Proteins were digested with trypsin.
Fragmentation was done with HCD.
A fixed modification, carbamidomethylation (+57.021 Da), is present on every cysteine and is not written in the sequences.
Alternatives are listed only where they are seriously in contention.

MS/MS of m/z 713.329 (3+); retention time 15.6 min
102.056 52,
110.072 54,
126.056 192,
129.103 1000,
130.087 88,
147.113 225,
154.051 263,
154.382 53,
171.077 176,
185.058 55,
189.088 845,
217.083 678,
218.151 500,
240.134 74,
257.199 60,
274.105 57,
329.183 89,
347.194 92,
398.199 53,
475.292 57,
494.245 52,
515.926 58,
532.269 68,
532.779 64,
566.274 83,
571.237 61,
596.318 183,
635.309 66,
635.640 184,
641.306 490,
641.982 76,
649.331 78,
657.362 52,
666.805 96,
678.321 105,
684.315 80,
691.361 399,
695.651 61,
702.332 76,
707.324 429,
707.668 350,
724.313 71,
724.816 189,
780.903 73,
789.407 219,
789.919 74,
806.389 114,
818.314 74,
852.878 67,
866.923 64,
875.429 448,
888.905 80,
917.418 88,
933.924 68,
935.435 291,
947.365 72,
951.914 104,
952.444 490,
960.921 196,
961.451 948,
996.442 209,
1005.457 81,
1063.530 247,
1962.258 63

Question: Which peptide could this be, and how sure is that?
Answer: SEGDGDKEEKKEDSEKEAK - firm, 99%

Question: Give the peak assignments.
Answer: immonium E at 102.06 | y1-H2O at 129.10 | y1-NH3 at 130.09 | y1 at 147.11 | a2 at 189.09 | b2 at 217.08 | y2 at 218.15 | internal KK at 257.20 | b3 at 274.11 | y3-H2O at 329.18 | y3 at 347.19 | y4 at 475.29 | y9++ at 532.27 | y10++ at 596.32 | y17+++ at 641.31 | b12++ at 666.81 | y6 at 691.36 | prec-H2O+++ at 707.32 | prec-NH3+++ at 707.67 | b13++ at 724.31 | y13-NH3++ at 780.90 | y13++ at 789.41 | y7 at 806.39 | b8 at 818.31 | y15-NH3++ at 866.92 | y15++ at 875.43 | y8-H2O at 917.42 | y8 at 935.44 | b9 at 947.37 | b17-H2O++ at 951.91 | y17-H2O++ at 952.44 | b17++ at 960.92 | y17++ at 961.45 | b18++ at 996.44 | y9 at 1063.53